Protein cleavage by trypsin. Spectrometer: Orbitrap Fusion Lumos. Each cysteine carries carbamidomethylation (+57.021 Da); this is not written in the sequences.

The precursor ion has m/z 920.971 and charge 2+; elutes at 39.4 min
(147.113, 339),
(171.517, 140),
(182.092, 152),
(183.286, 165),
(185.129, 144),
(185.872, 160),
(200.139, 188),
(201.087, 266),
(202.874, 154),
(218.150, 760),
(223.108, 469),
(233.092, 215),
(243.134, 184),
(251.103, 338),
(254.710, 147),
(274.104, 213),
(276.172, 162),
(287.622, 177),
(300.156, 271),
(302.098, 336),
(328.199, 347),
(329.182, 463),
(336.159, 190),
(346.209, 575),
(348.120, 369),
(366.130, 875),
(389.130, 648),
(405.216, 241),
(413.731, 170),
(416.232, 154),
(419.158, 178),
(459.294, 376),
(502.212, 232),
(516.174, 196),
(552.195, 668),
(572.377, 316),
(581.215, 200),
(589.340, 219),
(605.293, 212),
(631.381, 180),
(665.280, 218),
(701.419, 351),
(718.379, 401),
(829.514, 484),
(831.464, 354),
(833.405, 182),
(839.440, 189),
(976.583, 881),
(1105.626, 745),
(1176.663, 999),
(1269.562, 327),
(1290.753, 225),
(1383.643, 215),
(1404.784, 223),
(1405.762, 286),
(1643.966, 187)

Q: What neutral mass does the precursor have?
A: Computed: 1839.927 Da. Method: (m/z − 1.00728) × 2.

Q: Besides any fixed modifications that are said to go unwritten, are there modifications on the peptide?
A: Negative.

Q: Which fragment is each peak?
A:
y(1): 147.113
y(2): 218.150
y(3): 346.209
y(4): 459.294
y(5): 572.377
y(6): 701.419
y(7): 829.514
y(8): 976.583
y(9): 1105.626
y(10): 1176.663
y(12): 1404.784
y(15)++: 839.440
b(2): 251.103
b(3): 366.130
b(5): 552.195
b(6): 665.280
b(11): 1269.562
y(2)-H2O: 200.139
y(3)-H2O: 328.199
y(3)-NH3: 329.182
b(2)-H2O: 233.092
b(3)-H2O: 348.120
b(4)-H2O: 419.158
a(2): 223.108
int. LA: 185.129
int. AE: 201.087
int. EI: 243.134
int. SDA: 274.104
int. FK: 276.172
int. ADL: 300.156
int. DAD: 302.098
int. SDAD: 389.130
int. EFK: 405.216

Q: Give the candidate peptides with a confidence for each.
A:
* YSDADLAEFKEIIQAK	secure

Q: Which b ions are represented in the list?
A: b2, b3, b5, b6 and b11.